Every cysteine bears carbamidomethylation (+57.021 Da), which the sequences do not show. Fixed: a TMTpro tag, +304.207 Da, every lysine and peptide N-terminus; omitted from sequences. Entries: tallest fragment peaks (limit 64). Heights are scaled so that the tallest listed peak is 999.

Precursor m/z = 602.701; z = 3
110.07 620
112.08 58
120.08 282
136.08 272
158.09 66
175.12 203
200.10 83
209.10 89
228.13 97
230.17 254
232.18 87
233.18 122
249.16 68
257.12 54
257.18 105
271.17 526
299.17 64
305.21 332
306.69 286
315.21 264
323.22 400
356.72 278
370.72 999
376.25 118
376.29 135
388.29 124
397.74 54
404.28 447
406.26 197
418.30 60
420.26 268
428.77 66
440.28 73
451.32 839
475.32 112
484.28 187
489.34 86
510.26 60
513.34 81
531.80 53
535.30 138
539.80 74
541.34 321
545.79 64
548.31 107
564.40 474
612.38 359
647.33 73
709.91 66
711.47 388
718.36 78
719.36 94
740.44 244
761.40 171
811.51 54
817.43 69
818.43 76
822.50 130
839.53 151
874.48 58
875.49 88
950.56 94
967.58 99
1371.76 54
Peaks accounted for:
mz,ion
110.07,imm H
120.08,imm F
200.10,internal AQ
209.10,internal HA
228.13,internal QV
257.12,internal QQ
271.17,b2^2+
299.17,internal AQV
305.21,cleaved tag
306.69,b3^2+
370.72,b4^2+
376.29,a1
404.28,b1
420.26,b5^2+
451.32,y1
484.28,b6^2+
513.34,a2
539.80,b7-17^2+
541.34,b2
548.31,b7^2+
564.40,y2
612.38,b3
711.47,y3
740.44,b4
822.50,y4-17
839.53,y4
950.56,y5-17
Match: VHAQVQQFLK
Confidence: 99%
Modifications: only the fixed ones
Explained intensity: 64%
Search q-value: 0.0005
Protein match: WASH complex subunit 5 (WASHC5, Q12768)
Neutral mass: 1805.081 Da
Residues whose order the peaks leave open: none

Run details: Species: Homo sapiens. The digest was prepared with trypsin. How were the spectra acquired? On Orbitrap Exploris 480, using HCD.